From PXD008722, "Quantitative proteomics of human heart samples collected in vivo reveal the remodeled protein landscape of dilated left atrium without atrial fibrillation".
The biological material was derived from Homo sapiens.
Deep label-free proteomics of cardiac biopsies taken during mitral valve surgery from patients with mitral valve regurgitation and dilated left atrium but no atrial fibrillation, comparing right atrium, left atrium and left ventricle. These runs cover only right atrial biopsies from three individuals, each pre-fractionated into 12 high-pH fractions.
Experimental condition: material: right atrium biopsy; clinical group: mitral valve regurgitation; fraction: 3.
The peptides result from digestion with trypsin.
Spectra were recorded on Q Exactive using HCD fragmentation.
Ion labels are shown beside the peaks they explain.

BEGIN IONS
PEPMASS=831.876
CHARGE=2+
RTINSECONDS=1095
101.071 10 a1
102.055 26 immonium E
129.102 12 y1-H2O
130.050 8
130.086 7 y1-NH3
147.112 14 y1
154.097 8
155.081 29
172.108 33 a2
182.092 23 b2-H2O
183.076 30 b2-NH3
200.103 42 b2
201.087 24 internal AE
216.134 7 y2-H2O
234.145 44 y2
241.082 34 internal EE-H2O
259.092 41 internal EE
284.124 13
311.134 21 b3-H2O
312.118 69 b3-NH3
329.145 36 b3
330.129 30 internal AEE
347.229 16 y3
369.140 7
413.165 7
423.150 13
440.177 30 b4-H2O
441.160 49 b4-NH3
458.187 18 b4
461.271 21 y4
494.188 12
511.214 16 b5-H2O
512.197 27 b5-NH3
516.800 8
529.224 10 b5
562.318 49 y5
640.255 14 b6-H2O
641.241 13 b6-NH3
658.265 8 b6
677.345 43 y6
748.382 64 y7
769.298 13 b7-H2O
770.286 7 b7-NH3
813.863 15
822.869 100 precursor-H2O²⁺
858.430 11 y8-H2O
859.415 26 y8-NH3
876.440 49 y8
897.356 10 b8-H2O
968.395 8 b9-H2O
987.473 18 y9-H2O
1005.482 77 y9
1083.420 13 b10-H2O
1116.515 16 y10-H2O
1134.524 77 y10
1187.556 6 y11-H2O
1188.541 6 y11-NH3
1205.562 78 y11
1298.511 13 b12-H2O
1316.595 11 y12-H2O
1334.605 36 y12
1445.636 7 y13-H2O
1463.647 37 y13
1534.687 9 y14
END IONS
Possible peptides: {"QAEEAEEQAN[Deamidated]TNLSK": "99%"}
Calculated monoisotopic mass: 1661.7380 Da | Matched intensity: 93% | Bond coverage: 14 of 14 | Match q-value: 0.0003 | Measured neutral mass: 1661.737 Da | Residues whose order the peaks leave open: none